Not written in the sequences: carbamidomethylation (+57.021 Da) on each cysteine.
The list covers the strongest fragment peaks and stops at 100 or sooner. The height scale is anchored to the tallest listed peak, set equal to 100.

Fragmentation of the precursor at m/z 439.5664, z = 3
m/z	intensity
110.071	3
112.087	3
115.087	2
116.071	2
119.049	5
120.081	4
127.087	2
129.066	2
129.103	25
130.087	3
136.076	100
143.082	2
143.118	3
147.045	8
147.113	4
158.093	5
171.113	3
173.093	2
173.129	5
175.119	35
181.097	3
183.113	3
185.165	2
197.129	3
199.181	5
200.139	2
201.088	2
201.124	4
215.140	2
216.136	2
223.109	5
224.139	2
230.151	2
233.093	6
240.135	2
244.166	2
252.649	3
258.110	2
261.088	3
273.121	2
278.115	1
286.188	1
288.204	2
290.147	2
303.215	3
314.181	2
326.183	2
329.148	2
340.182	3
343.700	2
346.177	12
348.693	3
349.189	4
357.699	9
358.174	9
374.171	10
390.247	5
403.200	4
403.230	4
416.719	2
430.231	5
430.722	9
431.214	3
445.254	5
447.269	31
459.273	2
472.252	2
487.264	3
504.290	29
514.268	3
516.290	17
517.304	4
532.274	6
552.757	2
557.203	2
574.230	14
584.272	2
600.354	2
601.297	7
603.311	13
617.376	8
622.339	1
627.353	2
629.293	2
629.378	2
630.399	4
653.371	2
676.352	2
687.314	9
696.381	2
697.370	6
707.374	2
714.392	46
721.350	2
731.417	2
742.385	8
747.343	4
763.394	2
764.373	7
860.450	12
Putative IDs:
#1 NTKQEIAEIN(+0.98)R	0.99
Calculated monoisotopic mass: 1315.6732 Da
Precursor mass error: +3.2 ppm
Explained intensity: 13%
Precursor neutral mass: 1315.677 Da
Residues whose order the peaks leave open: N1-Q4
Fragment annotation: 175.119: y1 | 290.147: y2 | 403.230: y3 | 532.274: y4 | 603.311: y5 | 472.252: b4 | 601.297: b5 | 158.093: y1-NH3 | 273.121: y2-NH3 | 326.183: b3-H2O | 584.272: b5-NH3 | 112.087: Imm-R-NH3

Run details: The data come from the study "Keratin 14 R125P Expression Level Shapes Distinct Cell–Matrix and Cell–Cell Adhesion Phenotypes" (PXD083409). Organism(s): Homo sapiens. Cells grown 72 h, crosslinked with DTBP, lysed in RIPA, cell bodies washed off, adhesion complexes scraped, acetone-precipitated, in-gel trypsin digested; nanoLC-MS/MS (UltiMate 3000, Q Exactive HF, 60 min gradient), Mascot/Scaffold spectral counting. The proteins underwent trypsin digestion. Note that the instrument was Q Exactive HF.